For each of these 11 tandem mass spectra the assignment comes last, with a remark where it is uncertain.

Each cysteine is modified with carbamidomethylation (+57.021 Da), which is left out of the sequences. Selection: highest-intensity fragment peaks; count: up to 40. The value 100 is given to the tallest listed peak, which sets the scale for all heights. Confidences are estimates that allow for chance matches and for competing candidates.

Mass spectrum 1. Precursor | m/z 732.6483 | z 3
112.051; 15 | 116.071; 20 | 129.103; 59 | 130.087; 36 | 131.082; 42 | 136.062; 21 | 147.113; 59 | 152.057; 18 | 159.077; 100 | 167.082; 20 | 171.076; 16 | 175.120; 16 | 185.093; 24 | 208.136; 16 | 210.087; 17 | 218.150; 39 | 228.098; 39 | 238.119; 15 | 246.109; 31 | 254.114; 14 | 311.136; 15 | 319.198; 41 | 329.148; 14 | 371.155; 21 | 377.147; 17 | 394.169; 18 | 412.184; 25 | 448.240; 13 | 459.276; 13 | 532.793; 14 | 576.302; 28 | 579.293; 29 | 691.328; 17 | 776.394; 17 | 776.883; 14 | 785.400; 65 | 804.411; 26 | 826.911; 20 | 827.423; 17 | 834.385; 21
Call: unidentified
Neutral mass: 2194.923 Da

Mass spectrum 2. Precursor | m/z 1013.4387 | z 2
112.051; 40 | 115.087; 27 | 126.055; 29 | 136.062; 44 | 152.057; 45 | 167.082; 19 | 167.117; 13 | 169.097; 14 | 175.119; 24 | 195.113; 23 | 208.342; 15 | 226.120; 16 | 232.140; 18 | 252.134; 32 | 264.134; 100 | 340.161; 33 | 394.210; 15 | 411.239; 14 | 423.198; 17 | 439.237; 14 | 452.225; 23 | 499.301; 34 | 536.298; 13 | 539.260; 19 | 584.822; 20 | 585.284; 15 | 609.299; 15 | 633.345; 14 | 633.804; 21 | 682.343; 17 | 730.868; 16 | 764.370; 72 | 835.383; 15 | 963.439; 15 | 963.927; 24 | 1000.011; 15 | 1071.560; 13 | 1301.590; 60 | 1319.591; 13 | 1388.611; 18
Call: not identified
Neutral mass: 2024.863 Da

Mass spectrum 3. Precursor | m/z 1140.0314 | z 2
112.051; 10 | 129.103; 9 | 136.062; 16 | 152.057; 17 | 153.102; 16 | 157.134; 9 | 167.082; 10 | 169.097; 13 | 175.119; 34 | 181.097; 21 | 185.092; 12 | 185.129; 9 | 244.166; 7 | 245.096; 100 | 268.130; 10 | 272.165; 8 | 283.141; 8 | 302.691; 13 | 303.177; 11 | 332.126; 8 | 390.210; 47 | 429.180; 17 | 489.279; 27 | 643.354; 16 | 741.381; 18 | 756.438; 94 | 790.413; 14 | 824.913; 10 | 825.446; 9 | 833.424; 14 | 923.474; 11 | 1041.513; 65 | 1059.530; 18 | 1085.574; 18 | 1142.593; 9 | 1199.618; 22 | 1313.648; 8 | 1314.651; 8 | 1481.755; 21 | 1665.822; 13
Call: AISPM[Oxidation]PSPANGGPYS[Phospho]PGLVSQR
Assignment confidence: 99%
Lower-ranked matches: none
Monoisotopic mass: 2278.0453 Da
Precursor error: +1.3 ppm
Backbone bonds with an ion: 6 of 21
Neutral mass: 2278.048 Da
Residues whose order the peaks leave open: A1-I2, S3-S15, P16-L18
Matched peaks:
a2	157.134
SP-18 internal	167.082
PA internal	169.097
y1	175.119
SP internal	185.092
b2	185.129
a3	244.166
PM[Oxidation] internal	245.096
PAN internal	283.141
y2	303.177
SPM[Oxidation] internal	332.126
y3	390.210
SPM[Oxidation]P internal	429.180
y4	489.279
y15-98(2+)	741.381
y7	756.438
y17-98(2+)	833.424
y10-98	1085.574
y11-98	1142.593
y12-98	1199.618
y15-98	1481.755

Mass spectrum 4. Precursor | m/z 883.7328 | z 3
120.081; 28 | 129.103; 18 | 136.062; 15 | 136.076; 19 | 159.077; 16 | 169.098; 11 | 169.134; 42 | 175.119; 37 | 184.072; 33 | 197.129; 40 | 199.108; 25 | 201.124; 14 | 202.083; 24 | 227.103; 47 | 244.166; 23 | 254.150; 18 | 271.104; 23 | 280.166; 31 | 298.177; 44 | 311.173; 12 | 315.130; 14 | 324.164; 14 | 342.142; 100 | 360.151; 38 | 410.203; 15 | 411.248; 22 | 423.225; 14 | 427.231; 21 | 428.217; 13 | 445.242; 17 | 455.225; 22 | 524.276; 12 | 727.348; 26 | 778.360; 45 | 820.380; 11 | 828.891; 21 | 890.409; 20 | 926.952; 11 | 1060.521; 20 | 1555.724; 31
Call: unassigned
Neutral mass: 2648.177 Da

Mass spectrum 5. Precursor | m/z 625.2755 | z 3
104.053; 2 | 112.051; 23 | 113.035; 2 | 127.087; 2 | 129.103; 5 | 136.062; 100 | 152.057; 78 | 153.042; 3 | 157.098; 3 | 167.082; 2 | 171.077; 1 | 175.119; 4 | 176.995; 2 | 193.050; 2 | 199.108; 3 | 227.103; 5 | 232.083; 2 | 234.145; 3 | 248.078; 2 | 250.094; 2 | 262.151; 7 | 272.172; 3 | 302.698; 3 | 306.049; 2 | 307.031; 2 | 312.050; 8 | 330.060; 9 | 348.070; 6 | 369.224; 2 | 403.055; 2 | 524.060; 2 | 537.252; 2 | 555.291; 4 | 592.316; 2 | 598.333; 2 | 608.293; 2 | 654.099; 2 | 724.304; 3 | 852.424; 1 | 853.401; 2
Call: no peptide assigned
Neutral mass: 1872.805 Da

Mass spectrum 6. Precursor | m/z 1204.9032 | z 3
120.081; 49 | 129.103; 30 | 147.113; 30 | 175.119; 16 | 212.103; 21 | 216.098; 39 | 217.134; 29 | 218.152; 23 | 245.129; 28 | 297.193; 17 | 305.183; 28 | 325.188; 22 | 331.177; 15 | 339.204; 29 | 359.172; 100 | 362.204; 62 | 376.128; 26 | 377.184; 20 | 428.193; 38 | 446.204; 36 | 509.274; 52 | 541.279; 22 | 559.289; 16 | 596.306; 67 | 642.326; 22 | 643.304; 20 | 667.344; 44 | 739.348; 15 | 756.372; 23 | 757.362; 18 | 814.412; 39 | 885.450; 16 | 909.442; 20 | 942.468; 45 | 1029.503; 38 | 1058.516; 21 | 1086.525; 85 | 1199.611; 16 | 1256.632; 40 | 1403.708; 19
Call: unassigned
Neutral mass: 3611.688 Da

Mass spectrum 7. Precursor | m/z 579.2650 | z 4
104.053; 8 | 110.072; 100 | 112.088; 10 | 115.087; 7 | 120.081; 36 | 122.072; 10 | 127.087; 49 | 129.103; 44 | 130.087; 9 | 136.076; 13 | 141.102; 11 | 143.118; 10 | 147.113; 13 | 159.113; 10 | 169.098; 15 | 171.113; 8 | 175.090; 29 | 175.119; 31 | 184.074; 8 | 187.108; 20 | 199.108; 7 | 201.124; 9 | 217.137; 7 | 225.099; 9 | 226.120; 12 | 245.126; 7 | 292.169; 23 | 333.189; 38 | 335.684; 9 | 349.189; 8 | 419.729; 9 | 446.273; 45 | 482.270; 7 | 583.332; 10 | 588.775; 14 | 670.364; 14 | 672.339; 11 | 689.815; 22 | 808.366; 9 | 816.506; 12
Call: no reliable match
Neutral mass: 2313.031 Da

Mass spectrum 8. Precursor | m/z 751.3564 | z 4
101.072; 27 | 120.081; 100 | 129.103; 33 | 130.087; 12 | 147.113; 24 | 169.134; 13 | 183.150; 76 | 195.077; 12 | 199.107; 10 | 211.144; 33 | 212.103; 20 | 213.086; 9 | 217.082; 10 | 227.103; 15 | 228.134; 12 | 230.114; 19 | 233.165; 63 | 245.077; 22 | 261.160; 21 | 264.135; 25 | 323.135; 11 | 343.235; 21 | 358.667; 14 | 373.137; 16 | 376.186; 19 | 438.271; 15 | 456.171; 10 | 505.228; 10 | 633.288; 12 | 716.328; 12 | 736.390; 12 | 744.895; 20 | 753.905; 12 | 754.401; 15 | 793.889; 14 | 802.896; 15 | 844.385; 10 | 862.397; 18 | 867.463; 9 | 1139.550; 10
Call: not identified
Neutral mass: 3001.396 Da

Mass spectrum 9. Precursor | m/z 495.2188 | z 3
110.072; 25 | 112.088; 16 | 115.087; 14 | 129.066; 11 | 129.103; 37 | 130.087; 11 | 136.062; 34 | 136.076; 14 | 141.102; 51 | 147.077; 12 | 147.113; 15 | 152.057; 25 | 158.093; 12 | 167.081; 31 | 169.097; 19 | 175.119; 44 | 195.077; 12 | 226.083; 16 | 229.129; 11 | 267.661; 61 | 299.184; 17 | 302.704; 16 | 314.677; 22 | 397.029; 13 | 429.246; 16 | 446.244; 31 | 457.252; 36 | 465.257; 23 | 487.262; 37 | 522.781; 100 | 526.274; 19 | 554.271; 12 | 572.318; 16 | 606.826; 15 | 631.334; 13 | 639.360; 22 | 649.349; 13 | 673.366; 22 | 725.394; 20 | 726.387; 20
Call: ARAPS[Phospho]PSLS[Phospho]PNAR
Assignment confidence: 98%
Lower-ranked matches: none
Monoisotopic mass: 1482.6382 Da
Precursor error: -2.4 ppm
Backbone bonds with an ion: 3 of 12
Neutral mass: 1482.635 Da
Residues whose order the peaks leave open: A1-A3, P4-S9, P10-A12
Matched peaks:
imm(R-17)	112.088
y1-17	158.093
y1	175.119
y4(2+)	229.129
b3	299.184
y4	457.252
b5-98	465.257
y5-98	526.274
y6-98	639.360
b7-98	649.349
y7-98	726.387

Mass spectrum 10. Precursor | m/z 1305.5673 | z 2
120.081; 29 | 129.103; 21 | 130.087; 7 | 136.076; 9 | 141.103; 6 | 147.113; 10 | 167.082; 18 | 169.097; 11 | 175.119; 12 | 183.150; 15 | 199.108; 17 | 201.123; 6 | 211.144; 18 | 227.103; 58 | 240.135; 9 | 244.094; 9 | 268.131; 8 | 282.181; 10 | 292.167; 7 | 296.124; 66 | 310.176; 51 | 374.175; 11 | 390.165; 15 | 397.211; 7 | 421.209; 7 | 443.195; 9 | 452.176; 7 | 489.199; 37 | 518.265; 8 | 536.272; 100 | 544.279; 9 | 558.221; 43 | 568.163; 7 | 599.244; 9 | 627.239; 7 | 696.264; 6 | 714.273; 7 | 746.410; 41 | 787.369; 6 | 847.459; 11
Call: no confident match
Neutral mass: 2609.120 Da

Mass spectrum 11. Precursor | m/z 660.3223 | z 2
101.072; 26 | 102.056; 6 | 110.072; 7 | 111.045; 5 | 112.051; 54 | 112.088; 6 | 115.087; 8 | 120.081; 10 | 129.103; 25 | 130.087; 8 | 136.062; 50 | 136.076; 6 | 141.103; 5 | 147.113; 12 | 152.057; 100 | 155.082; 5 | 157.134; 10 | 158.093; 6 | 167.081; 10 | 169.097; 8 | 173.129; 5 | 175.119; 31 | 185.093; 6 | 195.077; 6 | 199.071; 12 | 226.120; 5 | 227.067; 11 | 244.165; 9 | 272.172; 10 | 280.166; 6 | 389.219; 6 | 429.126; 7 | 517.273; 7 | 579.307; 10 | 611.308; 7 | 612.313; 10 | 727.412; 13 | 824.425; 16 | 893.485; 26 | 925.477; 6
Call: no peptide assigned
Neutral mass: 1318.630 Da

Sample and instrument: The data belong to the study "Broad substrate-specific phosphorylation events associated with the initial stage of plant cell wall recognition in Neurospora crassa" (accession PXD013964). The origin of the sample is Neurospora crassa. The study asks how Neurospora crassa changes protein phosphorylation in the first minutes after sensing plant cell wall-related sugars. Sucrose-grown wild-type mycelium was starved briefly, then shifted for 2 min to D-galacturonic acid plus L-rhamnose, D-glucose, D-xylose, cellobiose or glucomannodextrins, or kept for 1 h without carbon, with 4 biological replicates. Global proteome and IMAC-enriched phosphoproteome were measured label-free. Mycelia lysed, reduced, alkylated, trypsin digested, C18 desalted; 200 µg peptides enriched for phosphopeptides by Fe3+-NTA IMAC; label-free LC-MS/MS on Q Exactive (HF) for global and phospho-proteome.